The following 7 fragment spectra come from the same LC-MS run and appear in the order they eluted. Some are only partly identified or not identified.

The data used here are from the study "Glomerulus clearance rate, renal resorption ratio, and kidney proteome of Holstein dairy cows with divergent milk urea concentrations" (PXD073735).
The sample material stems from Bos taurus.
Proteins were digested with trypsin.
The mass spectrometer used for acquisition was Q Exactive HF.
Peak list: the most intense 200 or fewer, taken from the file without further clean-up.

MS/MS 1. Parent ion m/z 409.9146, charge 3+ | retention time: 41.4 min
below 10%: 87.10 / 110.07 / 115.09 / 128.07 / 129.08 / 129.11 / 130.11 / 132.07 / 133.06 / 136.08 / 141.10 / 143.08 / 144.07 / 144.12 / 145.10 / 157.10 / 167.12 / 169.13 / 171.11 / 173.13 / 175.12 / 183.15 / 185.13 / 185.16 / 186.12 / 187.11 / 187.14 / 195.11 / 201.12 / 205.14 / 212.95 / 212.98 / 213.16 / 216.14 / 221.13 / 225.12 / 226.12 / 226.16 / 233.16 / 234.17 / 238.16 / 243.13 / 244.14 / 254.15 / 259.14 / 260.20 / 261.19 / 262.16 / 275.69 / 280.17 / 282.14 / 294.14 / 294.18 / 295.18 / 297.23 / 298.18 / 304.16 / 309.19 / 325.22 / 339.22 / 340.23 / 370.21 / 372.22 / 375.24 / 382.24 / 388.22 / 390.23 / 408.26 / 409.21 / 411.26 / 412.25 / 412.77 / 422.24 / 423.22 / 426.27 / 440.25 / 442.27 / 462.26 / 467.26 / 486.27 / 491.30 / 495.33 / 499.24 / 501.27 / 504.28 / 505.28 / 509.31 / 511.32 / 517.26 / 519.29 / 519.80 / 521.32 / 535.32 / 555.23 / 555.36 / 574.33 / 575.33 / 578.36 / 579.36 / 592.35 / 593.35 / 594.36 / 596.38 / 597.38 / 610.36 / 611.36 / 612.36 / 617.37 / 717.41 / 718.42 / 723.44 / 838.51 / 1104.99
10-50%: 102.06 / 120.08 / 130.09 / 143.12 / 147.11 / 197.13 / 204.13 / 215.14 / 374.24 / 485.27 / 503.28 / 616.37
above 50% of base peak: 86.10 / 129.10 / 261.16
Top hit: GIKP[+15.9949]VTLELGGK (65%)
Neutral mass: 1226.722 Da
Identified fragments:
147.11 y1
204.13 y2
261.16 y3
374.24 y4
503.28 y5
616.37 y6
717.41 y7
171.11 b2
412.25 b4
511.32 b5
129.10 y1-H2O
130.09 y1-NH3
186.12 y2-H2O
187.11 y2-NH3
485.27 y5-H2O
141.10 b3-H2O²⁺
594.36 b6-H2O
298.18 b6-NH3²⁺
143.12 a2
173.13 internal-VT-CO
187.14 internal-TL-CO
197.13 internal-TL-H2O
201.12 internal-VT
215.14 internal-TL
225.12 internal-LE-H2O
243.13 internal-LE
442.27 internal-KP[+15.9949]VT
86.10 imm(L/I)
102.06 imm(E)
87.10 imm(L/I) iso1
130.11 y1-H2O iso1
144.12 a2 iso1
205.14 y2 iso1
216.14 internal-TL iso1
244.14 internal-LE iso1
262.16 y3 iso1
375.24 y4 iso1
486.27 y5-H2O iso1
504.28 y5 iso1
505.28 y5 iso2
617.37 y6 iso1
718.42 y7 iso1

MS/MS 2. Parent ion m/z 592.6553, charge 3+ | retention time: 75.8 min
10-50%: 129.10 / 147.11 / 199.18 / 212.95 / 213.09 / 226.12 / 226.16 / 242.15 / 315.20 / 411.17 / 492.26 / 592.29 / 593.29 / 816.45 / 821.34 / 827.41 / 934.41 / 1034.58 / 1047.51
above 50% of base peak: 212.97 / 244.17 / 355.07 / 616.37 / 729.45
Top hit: GSSGGIQPDLLISLTAPK with a sodium ion in place of a proton (+21.982 Da) (unlocalised) (40%)
Neutral mass: 1774.944 Da
Identified fragments:
147.11 y1
244.17 y2
315.20 y3
616.37 y6
729.45 y7
816.45 y16²⁺
821.34 b9
934.41 b10
1047.51 b11
129.10 y1-H2O
226.16 y2-H2O
226.12 internal-QP
242.15 internal-IQ

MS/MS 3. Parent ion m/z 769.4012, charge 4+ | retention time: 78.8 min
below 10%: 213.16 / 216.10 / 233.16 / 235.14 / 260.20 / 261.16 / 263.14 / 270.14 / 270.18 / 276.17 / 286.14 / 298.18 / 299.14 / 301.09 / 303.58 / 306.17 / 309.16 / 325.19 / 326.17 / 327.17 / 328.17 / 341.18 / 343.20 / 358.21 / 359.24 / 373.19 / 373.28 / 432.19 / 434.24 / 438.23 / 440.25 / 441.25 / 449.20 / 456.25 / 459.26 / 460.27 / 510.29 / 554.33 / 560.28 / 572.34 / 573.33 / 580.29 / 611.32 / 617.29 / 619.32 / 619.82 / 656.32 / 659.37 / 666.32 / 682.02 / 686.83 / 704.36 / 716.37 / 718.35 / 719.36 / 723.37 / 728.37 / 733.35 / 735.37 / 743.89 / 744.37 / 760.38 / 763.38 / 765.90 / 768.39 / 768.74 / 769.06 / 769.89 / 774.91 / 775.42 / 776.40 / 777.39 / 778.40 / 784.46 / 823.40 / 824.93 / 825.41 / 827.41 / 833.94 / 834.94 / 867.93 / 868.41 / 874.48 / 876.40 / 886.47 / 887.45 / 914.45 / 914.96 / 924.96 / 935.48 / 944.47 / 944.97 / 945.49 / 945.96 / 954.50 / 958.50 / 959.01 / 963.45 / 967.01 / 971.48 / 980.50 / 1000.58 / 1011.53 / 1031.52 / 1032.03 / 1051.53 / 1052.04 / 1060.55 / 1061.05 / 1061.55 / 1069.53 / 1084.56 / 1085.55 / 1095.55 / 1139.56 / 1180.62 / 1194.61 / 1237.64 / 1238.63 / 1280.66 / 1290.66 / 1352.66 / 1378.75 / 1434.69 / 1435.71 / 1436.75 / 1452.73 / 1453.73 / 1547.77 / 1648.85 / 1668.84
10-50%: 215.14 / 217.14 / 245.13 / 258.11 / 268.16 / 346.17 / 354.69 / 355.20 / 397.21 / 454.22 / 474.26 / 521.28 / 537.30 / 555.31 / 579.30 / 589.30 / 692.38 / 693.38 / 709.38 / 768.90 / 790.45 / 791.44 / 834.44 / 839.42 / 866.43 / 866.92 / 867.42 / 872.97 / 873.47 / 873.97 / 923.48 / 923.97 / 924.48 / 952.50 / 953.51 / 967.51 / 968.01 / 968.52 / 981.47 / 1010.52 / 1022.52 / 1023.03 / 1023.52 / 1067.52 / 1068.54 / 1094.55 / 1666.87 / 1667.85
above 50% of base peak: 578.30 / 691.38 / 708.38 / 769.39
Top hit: TLTGTVIDSGDGVTHVIPVAEGYVIGSC[+71.0371]IK at M+2 (90%)
Molecular formula: C135H222N34O45S
Explained intensity: 39%
Backbone bonds with an ion: 13 of 29
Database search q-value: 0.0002
Neutral mass: 3073.576 Da (M+2 peak)
Stretches of unproven order: T1-L2, T3-V6, I7-V16, P18-A20, I29-K30
Identified fragments:
260.20 y2
434.24 y3
521.28 y4
578.30 y5
691.38 y6
790.45 y7
953.51 y8
1010.52 y9
1139.56 y10
215.14 b2
573.33 b6
777.39 b16²⁺
1666.87 b17
833.94 b17²⁺
967.51 b20²⁺
1032.03 b21²⁺
1060.55 b22²⁺
1084.56 y21-NH3²⁺
298.18 b3-H2O
456.25 b5-H2O
555.31 b6-H2O
1648.85 b17-H2O
824.93 b17-H2O²⁺
873.47 b18-H2O²⁺
958.50 b20-H2O²⁺
1051.53 b22-H2O²⁺
768.90 precursor⁴⁺
258.11 internal-AEG
268.16 internal-PVA
270.18 internal-VIG
397.21 internal-PVAE
432.19 internal-IGSC[+71.0371]
449.20 internal-EGYV
617.29 internal-PVAEGY
579.30 y5 iso1
692.38 y6 iso1
834.44 b17²⁺ iso1
834.94 b17²⁺ iso2
873.97 b18-H2O²⁺ iso1
874.48 b18-H2O²⁺ iso2
968.01 b20²⁺ iso1
968.52 b20²⁺ iso2
1011.53 y9 iso1
1052.04 b22-H2O²⁺ iso1
1061.05 b22²⁺ iso1
1061.55 b22²⁺ iso2

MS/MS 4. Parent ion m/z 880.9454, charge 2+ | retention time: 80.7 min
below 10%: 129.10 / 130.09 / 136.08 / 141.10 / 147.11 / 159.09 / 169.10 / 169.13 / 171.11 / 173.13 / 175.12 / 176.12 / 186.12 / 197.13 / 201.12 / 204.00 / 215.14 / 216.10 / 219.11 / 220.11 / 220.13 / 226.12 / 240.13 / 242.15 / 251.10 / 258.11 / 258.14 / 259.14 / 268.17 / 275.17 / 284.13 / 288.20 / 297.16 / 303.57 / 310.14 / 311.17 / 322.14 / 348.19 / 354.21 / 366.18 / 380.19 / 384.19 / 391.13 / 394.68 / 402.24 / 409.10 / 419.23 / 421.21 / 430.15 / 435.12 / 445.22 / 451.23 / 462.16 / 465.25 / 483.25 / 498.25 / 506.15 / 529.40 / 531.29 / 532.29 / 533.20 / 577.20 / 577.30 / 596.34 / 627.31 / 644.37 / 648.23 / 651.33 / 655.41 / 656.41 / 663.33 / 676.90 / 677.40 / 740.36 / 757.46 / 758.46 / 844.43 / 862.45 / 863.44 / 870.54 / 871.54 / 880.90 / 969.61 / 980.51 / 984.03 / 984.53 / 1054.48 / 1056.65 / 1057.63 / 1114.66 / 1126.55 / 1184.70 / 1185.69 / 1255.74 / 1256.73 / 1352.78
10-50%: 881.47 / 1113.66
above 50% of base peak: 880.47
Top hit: AC[+47.9847]ADPAAGSVILLENLR (85%)
Molecular formula: C73H125N21O27S
Explained intensity: 28%
Backbone bonds with an ion: 13 of 16
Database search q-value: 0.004
Neutral mass: 1759.876 Da
Stretches of unproven order: A1-D4
Identified fragments:
175.12 y1
288.20 y2
402.24 y3
531.29 y4
644.37 y5
757.46 y6
870.54 y7
969.61 y8
1056.65 y9
1113.66 y10
1184.70 y11
1255.74 y12
1352.78 y13
676.90 y13²⁺
409.10 b4
506.15 b5
577.20 b6
648.23 b7
141.10 internal-PA-CO
169.10 internal-PA
216.10 internal-AGS
240.13 internal-PAA
284.13 internal-ADP
297.16 internal-PAAG
384.19 internal-PAAGS
435.12 internal-C[+47.9847]ADP
176.12 y1 iso1
532.29 y4 iso1
677.40 y13²⁺ iso1
758.46 y6 iso1
871.54 y7 iso1
1114.66 y10 iso1
1185.69 y11 iso1
1256.73 y12 iso1

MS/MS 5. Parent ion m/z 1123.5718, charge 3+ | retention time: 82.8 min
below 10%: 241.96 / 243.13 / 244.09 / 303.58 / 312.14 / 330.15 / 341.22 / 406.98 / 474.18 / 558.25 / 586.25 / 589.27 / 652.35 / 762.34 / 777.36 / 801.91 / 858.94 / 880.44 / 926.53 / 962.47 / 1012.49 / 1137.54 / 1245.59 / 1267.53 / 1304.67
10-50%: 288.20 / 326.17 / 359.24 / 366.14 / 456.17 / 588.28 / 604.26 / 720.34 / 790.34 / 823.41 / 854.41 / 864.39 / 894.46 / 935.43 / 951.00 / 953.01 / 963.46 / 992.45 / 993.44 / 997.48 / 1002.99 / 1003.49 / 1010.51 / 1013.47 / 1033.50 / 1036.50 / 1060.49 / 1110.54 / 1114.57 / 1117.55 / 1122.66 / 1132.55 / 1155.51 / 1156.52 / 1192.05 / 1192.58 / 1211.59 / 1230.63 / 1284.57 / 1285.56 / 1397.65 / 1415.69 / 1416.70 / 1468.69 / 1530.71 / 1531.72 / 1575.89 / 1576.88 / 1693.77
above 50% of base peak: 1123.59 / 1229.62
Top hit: VLGAHILGPGAGEMVNEAALALEYGASC[+71.0371]EDIAR (90%)
Molecular formula: C145H234N40O48S2
Explained intensity: 27%
Backbone bonds with an ion: 15 of 32
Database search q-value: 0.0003
Neutral mass: 3367.694 Da
Stretches of unproven order: V1-A4, H5-A11, G12-M14, V15-E17, C28-D30, I31-R33
Identified fragments:
359.24 y3
777.36 y6
864.39 y7
935.43 y8
992.45 y9
1155.51 y10
1284.57 y11
1397.65 y12
1468.69 y13
1033.50 y19²⁺
1192.05 y22²⁺
341.22 b4
652.35 b14²⁺
823.41 b17²⁺
858.94 b18²⁺
894.46 b19²⁺
951.00 b20²⁺
1267.53 y11-NH3
1117.55 precursor-H2O³⁺
1156.52 y10 iso1

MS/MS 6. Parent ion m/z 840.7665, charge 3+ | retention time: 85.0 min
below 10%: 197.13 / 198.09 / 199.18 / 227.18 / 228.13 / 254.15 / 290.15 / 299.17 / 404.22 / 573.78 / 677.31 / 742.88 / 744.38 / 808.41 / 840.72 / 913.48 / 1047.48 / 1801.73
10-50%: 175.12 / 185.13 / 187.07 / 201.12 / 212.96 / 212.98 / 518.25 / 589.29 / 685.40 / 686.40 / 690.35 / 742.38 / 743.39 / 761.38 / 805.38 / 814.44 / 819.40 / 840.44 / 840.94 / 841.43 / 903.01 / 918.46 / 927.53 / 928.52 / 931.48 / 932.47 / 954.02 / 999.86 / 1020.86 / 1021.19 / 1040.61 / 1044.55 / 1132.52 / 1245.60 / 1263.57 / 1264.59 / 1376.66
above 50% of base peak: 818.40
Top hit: LAEAYEQIETDLVLLGATAVEDR at M+1 (99%)
Molecular formula: C110H179N27O40
Explained intensity: 41%
Backbone bonds with an ion: 14 of 22
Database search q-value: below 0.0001
Neutral mass: 2519.278 Da (M+1 peak)
Stretches of unproven order: L1-A2, E3-E6, E9-D11, V13-L14, V20-E21
Identified fragments:
175.12 y1
290.15 y2
518.25 y4
589.29 y5
690.35 y6
761.38 y7
818.40 y8
931.48 y9
185.13 b2
677.31 b6
805.38 b7
918.46 b8
1263.57 b11
1376.66 b12
913.48 y9-H2O
199.18 internal-LL-CO
227.18 internal-LL
819.40 y8 iso1

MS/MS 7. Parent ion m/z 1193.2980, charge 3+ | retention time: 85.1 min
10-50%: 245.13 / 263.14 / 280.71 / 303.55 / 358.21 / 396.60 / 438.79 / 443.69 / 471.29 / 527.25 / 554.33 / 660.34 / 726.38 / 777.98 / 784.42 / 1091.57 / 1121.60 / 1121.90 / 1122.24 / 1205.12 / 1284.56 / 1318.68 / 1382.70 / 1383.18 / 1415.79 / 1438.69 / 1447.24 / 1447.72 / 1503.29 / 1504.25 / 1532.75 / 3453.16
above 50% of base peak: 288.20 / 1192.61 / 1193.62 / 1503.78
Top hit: LTPFIIQENLNLALN[+0.9840]SASAIGC[+71.0371]HVVNIGAEDLR (15%); alternatively LTPFIIQENLN[+0.9840]LALNSASAIGC[+71.0371]HVVNIGAEDLR (15%); alternatively LTPFIIQENLNLALNSASAIGC[+71.0371]HVVN[+0.9840]IGAEDLR (10%); alternatively LTPFIIQENLNLALNSASAIGC[+71.0371]HVVNIGAEDLR at M+1 (10%)
Neutral mass: 3576.872 Da
Identified fragments for the leading candidate:
288.20 y2
660.34 y6
1091.57 y21²⁺
1205.12 y23²⁺
1318.68 y25²⁺
1383.18 y26²⁺
1447.24 y27²⁺
1438.69 y27-NH3²⁺
554.33 b5-H2O
358.21 internal-PFI